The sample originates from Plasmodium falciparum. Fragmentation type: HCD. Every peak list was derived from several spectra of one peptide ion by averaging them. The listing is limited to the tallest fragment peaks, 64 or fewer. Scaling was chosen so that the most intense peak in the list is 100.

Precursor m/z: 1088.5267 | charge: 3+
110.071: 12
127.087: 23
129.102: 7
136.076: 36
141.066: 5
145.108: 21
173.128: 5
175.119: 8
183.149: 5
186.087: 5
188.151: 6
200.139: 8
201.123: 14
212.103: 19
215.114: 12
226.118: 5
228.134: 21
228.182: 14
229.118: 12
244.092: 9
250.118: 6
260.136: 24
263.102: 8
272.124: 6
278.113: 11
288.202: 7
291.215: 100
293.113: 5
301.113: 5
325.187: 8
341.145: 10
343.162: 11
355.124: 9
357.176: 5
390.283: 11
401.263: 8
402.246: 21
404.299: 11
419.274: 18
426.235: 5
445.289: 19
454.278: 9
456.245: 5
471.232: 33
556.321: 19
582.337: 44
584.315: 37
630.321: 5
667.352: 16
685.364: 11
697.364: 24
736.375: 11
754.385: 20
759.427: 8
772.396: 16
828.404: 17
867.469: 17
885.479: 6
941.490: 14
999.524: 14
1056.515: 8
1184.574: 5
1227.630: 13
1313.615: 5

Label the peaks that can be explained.
291.22 y1 +K[+144.1021]; 419.27 y2 +Q; 582.34 y3 +Y; 697.36 y4 +D; 828.40 y5 +M; 941.49 y6 +L; 1056.52 y7 +D; 1184.57 y8 +Q; 1313.62 y9 +E; 260.14 b1 +[+144.1021]-D; 471.23 b3 +PN; 584.32 b4 +I; 685.36 b5 +T; 772.40 b6 +S; 885.48 b7 +I; 999.52 b8 +N; 1227.63 b10 +LD; 401.26 y2-H2O; 402.25 y2-NH3; 667.35 b5-H2O; 754.39 b6-H2O; 867.47 b7-H2O; 556.32 a4; 173.13 internal SI-CO; 186.09 internal AN; 200.14 internal NI-CO; 201.12 internal SI; 212.10 internal PN; 228.13 internal NI; 229.12 internal LD; 244.09 internal QD; 250.12 internal NY-CO; 263.10 internal FD; 278.11 internal NY; 293.11 internal YE; 301.11 internal DAN; 325.19 internal PNI; 343.16 internal NLD; 357.18 internal QDL; 426.24 internal PNIT; 456.25 internal INLD; 136.08 immonium Y; 145.11 whole tag

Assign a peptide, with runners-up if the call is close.
[+144.1021]-DPNITSINLDLFDANYEQDLMDYQK[+144.1021]
Certainty: very high, 99%

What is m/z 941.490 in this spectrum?
m/z 941.490 = y6; the last 6 residues (LMDYQK), charge 1+.

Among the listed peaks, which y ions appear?
y1, y2, y3, y4, y5, y6, y7, y8 and y9.